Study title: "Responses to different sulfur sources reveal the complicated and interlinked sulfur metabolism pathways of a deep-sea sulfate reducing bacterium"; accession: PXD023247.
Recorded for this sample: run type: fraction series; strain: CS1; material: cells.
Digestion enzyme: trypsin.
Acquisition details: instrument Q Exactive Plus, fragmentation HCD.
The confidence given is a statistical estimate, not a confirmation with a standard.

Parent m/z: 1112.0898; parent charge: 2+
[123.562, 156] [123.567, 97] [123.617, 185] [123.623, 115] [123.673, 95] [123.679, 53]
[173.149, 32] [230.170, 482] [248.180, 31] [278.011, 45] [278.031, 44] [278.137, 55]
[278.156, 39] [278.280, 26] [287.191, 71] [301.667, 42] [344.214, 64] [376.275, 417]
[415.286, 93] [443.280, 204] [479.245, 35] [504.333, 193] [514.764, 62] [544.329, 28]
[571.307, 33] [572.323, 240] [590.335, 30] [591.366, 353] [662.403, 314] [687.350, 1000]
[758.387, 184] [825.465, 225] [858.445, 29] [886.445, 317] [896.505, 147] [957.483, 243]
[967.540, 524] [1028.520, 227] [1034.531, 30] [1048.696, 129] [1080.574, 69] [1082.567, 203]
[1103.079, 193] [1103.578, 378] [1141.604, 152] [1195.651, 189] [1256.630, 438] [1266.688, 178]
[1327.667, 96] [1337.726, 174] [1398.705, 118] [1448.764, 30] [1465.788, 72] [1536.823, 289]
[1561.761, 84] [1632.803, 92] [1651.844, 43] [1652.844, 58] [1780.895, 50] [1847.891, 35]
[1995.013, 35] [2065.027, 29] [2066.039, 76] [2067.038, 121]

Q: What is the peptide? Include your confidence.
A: [TMT6plex]-GGVEDAQAALDAAYASQK[TMT6plex]
Estimated confidence: firm
Close rivals: none in contention

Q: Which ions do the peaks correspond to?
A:
230.170 → whole tag
287.191 → b(1)
344.214 → b(2)
376.275 → y(1)
415.286 → a(3)
443.280 → b(3)
504.333 → y(2)
544.329 → a(4)
572.323 → b(4)
591.366 → y(3)
662.403 → y(4)
687.350 → b(5)
758.387 → b(6)
825.465 → y(5)
858.445 → a(7)
886.445 → b(7)
896.505 → y(6)
957.483 → b(8)
967.540 → y(7)
1028.520 → b(9)
1082.567 → y(8)
1103.079 → precursor-H2O^2
1103.578 → precursor-NH3^2
1141.604 → b(10)
1195.651 → y(9)
1256.630 → b(11)
1266.688 → y(10)
1327.667 → b(12)
1337.726 → y(11)
1398.705 → b(13)
1448.764 → y(12)-NH3
1465.788 → y(12)
1536.823 → y(13)
1561.761 → b(14)
1632.803 → b(15)
1651.844 → y(14)
1652.844 → y(14)+i
1780.895 → y(15)
1847.891 → b(17)

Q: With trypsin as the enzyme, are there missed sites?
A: No missed cleavages.